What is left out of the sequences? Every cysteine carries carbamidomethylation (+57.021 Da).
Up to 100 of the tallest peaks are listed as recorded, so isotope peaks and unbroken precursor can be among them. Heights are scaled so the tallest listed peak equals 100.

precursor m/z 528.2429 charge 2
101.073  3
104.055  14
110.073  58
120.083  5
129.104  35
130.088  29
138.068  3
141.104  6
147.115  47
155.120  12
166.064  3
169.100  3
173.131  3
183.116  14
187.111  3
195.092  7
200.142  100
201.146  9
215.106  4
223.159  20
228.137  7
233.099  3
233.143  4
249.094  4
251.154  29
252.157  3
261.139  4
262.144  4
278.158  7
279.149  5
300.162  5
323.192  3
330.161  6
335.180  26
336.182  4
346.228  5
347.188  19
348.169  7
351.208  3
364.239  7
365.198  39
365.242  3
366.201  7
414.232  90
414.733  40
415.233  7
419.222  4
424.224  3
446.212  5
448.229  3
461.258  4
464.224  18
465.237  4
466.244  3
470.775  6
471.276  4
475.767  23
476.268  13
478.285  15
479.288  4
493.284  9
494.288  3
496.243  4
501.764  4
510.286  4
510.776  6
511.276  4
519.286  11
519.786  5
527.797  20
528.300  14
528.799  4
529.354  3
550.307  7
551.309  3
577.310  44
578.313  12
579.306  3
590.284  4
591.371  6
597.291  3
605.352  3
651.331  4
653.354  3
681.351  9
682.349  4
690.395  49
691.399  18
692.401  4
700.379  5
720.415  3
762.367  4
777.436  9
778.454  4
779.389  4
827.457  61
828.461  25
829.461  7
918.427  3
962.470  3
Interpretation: M[+15.9949]EQWNGFK
Confidence in the match: fairly confident, 90%
Modifications: oxidation on M1
Formula: C47H66N12O14S
Calculated monoisotopic mass: 1054.4542 Da
Precursor error: +16.1 ppm
Share of listed intensity explained: 14%
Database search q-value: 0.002
Source protein: Formate acetyltransferase (pflB, A0AAW8RFT6)
Protein positions: 1-8
Organism: Carnobacterium divergens
Measured neutral mass: 1054.471 Da
Order taken from the database: M1-E2, G6-F7
Peaks accounted for: 101.073 (immonium Q); 104.055 (immonium M); 120.083 (immonium F); 129.104 (y1-H2O); 130.088 (y1-NH3); 147.115 (y1); 249.094 (a2); 351.208 (y3); 446.212 (y7-NH3²⁺); 448.229 (y4-NH3); 465.237 (y4); 496.243 (parent-CH4SO²⁺); 651.331 (y5); 762.367 (y6-NH3); 779.389 (y6)
Probably mixed in: NIHIIEGMK [z=2] - 228.137 (b2); 278.158 (y2); 335.180 (y3); 365.198 (b3); 464.224 (y4); 478.285 (b4); 577.310 (y5); 591.371 (b5); 690.395 (y6); 720.415 (b6); 777.436 (b7); 827.457 (y7)

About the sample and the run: Proteins were proteolysed with trypsin. Instrument = Q Exactive HF-X; fragmentation = HCD.